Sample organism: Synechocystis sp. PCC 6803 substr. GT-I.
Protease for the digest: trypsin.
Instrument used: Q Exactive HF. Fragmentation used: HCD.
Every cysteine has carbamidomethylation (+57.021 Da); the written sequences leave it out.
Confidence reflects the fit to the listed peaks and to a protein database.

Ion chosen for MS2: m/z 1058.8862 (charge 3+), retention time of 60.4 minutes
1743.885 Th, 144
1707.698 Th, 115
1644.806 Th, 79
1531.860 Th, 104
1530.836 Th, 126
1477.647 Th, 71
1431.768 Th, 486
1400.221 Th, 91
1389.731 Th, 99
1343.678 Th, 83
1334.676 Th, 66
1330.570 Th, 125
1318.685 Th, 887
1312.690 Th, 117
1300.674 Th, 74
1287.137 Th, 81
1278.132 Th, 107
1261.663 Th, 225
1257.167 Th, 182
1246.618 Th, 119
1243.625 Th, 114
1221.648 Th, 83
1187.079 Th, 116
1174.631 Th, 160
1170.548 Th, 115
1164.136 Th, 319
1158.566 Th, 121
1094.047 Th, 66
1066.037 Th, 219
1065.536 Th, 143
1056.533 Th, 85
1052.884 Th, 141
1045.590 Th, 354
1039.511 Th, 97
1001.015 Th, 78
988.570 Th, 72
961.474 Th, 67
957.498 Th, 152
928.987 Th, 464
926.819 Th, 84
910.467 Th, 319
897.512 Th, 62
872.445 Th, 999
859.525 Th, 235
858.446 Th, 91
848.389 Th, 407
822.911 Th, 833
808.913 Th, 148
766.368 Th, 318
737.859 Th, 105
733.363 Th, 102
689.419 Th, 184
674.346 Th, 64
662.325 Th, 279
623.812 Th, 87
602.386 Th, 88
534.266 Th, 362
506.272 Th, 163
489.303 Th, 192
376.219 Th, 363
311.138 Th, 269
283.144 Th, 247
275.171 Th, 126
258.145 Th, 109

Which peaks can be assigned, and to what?
275.171 → y2 +QK
376.219 → y3 +T
489.303 → y4 +L
602.386 → y5 +L
689.419 → y6 +S
859.525 → y8 +GL
988.570 → y9 +E
1045.590 → y10 +G
1174.631 → y11 +E
1261.663 → y12 +S
1318.685 → y13 +G
1431.768 → y14 +I
1530.836 → y15 +V
1164.136 → y22++
1221.648 → y23++ +D
1257.167 → y24++ +A
1389.731 → y26++ +HQ
534.266 → b5
662.325 → b6 +Q
733.363 → b7 +A
848.389 → b8 +D
961.474 → b9 +L
1246.618 → b11 +RE
623.812 → b11++
1343.678 → b12 +P
737.859 → b13++ +M
766.368 → b14++ +G
1644.806 → b15 +L
822.911 → b15++
1743.885 → b16 +V
872.445 → b16++
928.987 → b17++ +I
957.498 → b18++ +G
1001.015 → b19++ +S
1065.536 → b20++ +E
1094.047 → b21++ +G
1158.566 → b22++ +E
1187.079 → b23++ +G
1243.625 → b24++ +L
1287.137 → b25++ +S
1400.221 → b27++ +LL
258.145 → y2-NH3
1300.674 → y13-H2O
1312.690 → y25-NH3++
1056.533 → b20-H2O++
1278.132 → b25-H2O++
1334.676 → b26-H2O++
506.272 → a5
1052.884 → prec-H2O+++
1066.037 → b20++ 13C

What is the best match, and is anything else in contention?
(pyro)-QTALHQADLREPMGLVIGSEGEGLSLLTQK (confidence 99%)

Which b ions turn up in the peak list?
b5, b6, b7, b8, b9, b11, b12, b13, b14, b15, b16, b17, b18, b19, b20, b21, b22, b23, b24, b25 and b27.

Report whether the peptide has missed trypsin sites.
It contains 1, located after R10.